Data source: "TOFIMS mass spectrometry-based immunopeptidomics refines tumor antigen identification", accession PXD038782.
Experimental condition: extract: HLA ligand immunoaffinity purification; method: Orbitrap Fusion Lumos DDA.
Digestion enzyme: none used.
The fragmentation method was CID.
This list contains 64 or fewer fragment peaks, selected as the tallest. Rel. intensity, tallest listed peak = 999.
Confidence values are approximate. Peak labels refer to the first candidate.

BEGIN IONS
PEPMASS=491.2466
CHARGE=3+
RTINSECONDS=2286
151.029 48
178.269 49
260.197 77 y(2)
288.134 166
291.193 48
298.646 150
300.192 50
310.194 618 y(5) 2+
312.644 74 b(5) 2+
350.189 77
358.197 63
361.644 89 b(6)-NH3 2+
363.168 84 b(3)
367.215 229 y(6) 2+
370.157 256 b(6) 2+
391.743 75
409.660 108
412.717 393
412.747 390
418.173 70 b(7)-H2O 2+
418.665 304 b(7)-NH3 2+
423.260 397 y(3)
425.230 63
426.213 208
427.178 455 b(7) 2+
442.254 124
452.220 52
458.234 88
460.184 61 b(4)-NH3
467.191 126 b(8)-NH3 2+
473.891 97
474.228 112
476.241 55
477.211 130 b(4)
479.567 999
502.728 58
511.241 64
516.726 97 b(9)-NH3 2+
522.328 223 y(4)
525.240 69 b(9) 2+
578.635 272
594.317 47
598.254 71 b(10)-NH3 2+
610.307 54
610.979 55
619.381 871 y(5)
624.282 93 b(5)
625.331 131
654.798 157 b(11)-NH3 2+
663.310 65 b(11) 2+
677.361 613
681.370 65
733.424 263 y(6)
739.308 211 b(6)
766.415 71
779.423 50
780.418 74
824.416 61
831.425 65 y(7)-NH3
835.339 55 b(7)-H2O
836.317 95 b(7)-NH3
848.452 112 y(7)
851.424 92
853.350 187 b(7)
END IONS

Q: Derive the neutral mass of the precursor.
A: M = (m/z − 1.00728) × 3 = 1470.718 Da.

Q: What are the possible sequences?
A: KSM(+15.99)NFDNPVYLK
Conf.: near certain, 99%
Alternatives: none

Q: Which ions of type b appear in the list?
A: b3, b4, b5, b6, b7, b9 and b11.

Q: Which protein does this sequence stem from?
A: Very low-density lipoprotein receptor (VLDLR, P98155), residues 828 to 839.